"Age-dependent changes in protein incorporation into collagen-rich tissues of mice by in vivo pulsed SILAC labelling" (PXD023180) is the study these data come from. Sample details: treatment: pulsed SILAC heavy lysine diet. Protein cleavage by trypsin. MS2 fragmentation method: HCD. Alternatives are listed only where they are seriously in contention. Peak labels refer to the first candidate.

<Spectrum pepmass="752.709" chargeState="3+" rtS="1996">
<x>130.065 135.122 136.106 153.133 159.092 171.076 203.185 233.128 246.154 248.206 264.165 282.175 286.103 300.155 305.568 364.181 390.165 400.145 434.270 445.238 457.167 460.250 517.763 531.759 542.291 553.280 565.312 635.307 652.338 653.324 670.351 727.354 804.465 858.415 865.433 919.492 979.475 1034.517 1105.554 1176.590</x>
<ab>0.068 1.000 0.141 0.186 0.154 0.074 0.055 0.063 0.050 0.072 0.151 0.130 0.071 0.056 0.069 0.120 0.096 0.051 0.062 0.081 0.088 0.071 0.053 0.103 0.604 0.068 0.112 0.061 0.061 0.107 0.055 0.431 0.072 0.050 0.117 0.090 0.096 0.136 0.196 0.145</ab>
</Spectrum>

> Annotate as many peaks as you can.
y1 +K(+6) 153.133 | y2 +E 282.175 | y3 +Y 445.238 | y4 +P 542.291 | y5 +Q 670.351 | y6 +K(+6) 804.465 | y7 +D 919.492 | y7++ 460.250 | y8 +D 1034.517 | y8++ 517.763 | y9 +A 1105.554 | y9++ 553.280 | y10 +A 1176.590 | b2 +K(+6)L 248.206 | b4 +GE 434.270 | b5 +M 565.312 | b7 +WN 865.433 | b8 +N 979.475 | y1-H2O 135.122 | y1-NH3 136.106 | y2-H2O 264.165 | y5-H2O 652.338 | y5-NH3 653.324 | b9-H2O++ 531.759 | int. LGE 300.155 | int. PYE 390.165 | Imm-W 159.092

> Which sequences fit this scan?
1. K(+6)LGEMWNNTAADDK(+6)QPYEK(+6) - 0.99

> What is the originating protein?
High mobility group protein B1 (Hmgb1, P63158), residues 128 to 146.

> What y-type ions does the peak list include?
y1, y2, y3, y4, y5, y6, y7, y8, y9 and y10.